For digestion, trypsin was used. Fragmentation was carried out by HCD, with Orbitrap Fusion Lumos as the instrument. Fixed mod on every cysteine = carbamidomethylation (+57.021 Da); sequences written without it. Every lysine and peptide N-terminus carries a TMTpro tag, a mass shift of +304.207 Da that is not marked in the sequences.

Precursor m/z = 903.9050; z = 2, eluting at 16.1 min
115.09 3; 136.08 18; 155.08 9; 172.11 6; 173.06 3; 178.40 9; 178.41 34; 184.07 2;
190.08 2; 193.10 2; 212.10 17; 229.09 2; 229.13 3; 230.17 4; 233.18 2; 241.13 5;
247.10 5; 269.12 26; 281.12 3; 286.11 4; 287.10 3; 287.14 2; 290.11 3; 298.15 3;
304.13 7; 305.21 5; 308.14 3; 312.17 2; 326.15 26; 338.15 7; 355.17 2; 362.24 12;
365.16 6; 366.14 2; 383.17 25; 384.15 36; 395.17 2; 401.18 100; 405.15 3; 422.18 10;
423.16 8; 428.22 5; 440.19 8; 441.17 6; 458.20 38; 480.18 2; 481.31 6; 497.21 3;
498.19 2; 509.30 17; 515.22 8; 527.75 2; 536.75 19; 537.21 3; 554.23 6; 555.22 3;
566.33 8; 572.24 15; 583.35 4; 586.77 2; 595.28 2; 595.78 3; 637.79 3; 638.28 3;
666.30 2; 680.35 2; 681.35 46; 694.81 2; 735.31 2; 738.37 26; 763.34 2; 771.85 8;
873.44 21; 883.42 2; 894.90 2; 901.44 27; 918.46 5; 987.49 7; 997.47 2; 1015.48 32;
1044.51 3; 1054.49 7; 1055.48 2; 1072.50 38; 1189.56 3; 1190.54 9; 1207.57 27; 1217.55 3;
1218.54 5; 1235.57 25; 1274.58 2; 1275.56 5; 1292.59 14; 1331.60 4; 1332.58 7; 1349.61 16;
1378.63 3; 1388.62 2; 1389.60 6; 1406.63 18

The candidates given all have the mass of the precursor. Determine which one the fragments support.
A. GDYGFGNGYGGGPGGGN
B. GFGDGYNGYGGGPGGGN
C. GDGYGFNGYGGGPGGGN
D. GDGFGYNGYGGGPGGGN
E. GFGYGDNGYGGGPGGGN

Answer: B
Matched b and y ions stand at 16 for A, 20 for B, 16 for C, 18 for D and 18 for E.

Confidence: very strong, 99%
Assignments: 190.08 y2; 247.10 y3; 304.13 y4; 401.18 y5; 458.20 y6; 515.22 y7; 572.24 y8; 735.31 y9; 362.24 b1; 509.30 b2; 566.33 b3; 681.35 b4; 738.37 b5; 901.44 b6; 1015.48 b7; 1072.50 b8; 1235.57 b9; 1292.59 b10; 1349.61 b11; 1406.63 b12; 173.06 y2-NH3; 229.09 y3-H2O; 286.11 y4-H2O; 287.10 y4-NH3; 384.15 y5-NH3; 441.17 y6-NH3; 498.19 y7-NH3; 555.22 y8-NH3; 883.42 b6-H2O; 997.47 b7-H2O; 1054.49 b8-H2O; 1055.48 b8-NH3; 1217.55 b9-H2O; 1218.54 b9-NH3; 1274.58 b10-H2O; 1275.56 b10-NH3; 1331.60 b11-H2O; 1332.58 b11-NH3; 1388.62 b12-H2O; 1389.60 b12-NH3; 481.31 a2; 873.44 a6; 987.49 a7; 1044.51 a8; 1207.57 a9; 1378.63 a12; 894.90 p-H2O²⁺; 155.08 int GP; 212.10 int GGP; 269.12 int GGGP; 136.08 imm. Y; 305.21 tag ion